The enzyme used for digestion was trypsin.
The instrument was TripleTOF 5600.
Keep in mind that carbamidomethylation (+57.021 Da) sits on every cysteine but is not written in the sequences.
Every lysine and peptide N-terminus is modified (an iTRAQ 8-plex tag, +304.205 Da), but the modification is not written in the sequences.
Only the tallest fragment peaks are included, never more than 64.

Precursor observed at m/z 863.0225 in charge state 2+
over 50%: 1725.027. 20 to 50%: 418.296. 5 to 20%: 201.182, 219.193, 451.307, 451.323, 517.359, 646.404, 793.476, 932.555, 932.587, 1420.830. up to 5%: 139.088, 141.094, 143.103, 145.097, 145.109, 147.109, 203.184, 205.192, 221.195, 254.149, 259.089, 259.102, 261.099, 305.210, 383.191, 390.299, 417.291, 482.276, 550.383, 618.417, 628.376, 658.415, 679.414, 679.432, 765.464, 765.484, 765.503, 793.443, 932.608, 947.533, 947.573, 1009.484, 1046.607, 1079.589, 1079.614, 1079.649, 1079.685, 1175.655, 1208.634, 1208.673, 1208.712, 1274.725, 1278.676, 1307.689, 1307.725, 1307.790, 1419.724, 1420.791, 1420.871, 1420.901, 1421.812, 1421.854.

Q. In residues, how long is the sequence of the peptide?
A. 10 amino acid residues.

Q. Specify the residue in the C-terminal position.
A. Lysine (K).

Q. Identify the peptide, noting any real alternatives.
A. LVEFPGVEVK - 99%

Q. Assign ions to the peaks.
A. 451.323 [y1], 550.383 [y2], 679.432 [y3], 932.587 [y6], 1079.649 [y7], 1208.673 [y8], 418.296 [b1], 517.359 [b2], 646.404 [b3], 793.476 [b4], 947.533 [b6], 1046.607 [b7], 1175.655 [b8], 1274.725 [b9], 390.299 [a1], 618.417 [a3], 1725.027 [precursor], 254.149 [int PGV], 383.191 [int PGVE], 305.210 [whole tag]